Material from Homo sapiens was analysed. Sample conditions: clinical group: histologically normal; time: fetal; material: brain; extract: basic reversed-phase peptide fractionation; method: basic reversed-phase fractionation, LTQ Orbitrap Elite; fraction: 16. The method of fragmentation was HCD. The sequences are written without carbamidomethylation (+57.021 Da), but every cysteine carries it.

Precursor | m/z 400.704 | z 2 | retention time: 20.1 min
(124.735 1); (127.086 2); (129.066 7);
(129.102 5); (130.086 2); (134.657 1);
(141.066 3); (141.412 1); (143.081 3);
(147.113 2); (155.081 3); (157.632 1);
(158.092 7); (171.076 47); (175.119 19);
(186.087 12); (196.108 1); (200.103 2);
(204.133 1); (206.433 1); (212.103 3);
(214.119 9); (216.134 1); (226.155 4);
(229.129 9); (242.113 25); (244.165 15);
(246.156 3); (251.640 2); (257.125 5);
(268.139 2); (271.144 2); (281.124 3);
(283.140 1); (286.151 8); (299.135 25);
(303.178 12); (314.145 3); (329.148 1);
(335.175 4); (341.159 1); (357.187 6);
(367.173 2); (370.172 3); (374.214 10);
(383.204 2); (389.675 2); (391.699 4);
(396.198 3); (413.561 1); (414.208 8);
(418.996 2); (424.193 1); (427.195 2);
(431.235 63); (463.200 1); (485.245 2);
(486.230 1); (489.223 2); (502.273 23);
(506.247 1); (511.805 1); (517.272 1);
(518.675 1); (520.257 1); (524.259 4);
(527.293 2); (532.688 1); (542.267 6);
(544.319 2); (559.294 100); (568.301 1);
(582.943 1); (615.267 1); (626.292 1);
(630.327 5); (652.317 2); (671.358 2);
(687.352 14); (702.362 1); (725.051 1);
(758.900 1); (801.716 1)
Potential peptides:
  [Acetyl]-AGAGAGAGAR (very strong)
Modifications: acetylation on the N-terminus; Chemical formula: C31H53N13O12; Theoretical neutral mass: 799.3937 Da; Share of listed intensity explained: 81%; Bond coverage: 9 of 9; Precursor neutral mass: 799.393 Da; Order not shown by the fragments: none
Interpreted peaks: int GA (129.066), a2 (143.081), y1-NH3 (158.092), b2 (171.076), y1 (175.119), int GAG (186.087), int AGA (200.103), a3 (214.119), y2-NH3 (229.129), b3 (242.113), y2 (246.156), y6^2 (251.640), int GAGA (257.125), b4-H2O (281.124), y3-NH3 (286.151), b4 (299.135), y3 (303.178), y4-NH3 (357.187), b5 (370.172), y4 (374.214), p-H2O^2 (391.699), y5-NH3 (414.208), b6 (427.195), y5 (431.235), y6-NH3 (485.245), y6 (502.273), y7-NH3 (542.267), y7 (559.294), b9 (626.292), y8 (630.327), y9 (687.352)